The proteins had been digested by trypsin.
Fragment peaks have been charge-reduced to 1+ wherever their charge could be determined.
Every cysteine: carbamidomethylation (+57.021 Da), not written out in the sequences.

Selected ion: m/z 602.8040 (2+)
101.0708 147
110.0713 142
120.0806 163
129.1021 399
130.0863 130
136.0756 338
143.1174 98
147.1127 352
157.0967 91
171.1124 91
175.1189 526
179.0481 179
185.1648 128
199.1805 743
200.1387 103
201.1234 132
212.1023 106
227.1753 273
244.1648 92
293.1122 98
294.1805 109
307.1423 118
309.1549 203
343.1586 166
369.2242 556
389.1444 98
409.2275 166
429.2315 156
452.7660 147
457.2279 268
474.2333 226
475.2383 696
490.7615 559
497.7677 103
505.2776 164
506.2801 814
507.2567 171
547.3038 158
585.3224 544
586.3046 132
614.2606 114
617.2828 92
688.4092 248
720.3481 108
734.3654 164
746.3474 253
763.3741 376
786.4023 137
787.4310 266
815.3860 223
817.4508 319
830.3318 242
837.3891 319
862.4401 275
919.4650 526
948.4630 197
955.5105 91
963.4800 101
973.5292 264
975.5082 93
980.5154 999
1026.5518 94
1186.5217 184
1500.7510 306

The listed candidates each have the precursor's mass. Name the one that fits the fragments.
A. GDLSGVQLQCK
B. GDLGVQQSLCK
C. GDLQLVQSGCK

Option B, GDLGVQQSLCK.

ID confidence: near certain, 99%
Marked peaks:
* 101.07 = imm. Q
* 129.10 = y1-H2O+
* 130.09 = y1-NH3+
* 147.11 = y1+
* 307.14 = y2+
* 309.15 = y5-H2O++
* 343.16 = b4+
* 507.26 = y4+
* 746.35 = y6-NH3+
* 763.37 = y6+
* 862.44 = y7+
* 919.47 = y8+